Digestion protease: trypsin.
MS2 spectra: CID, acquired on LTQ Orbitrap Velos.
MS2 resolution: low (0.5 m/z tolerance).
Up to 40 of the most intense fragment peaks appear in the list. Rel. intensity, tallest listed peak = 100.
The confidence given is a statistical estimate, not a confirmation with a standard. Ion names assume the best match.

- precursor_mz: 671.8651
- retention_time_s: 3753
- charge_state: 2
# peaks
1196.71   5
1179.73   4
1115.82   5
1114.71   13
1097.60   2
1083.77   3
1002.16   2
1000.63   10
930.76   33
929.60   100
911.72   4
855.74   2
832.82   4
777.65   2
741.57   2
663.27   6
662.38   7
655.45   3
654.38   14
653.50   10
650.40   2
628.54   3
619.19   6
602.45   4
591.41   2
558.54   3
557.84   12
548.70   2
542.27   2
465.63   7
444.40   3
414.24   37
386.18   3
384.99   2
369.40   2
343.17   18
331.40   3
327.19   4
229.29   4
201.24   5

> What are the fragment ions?
201.24 [a2]; 229.29 [b2]; 331.40 [y3]; 343.17 [b3]; 386.18 [a4]; 414.24 [b4]; 444.40 [y4]; 557.84 [y11^2]; 602.45 [y6]; 911.72 [y9-H2O]; 929.60 [y9]; 930.76 [y9+i]; 1000.63 [y10]; 1097.60 [y11-NH3]; 1114.71 [y11]; 1115.82 [y11+i]; 1179.73 [b12-NH3]; 1196.71 [b12]

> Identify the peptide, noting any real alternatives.
DINAPTEGTLALK
How sure: 0.99
Competing matches: nothing close

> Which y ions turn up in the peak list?
y3, y4, y6, y9, y10 and y11.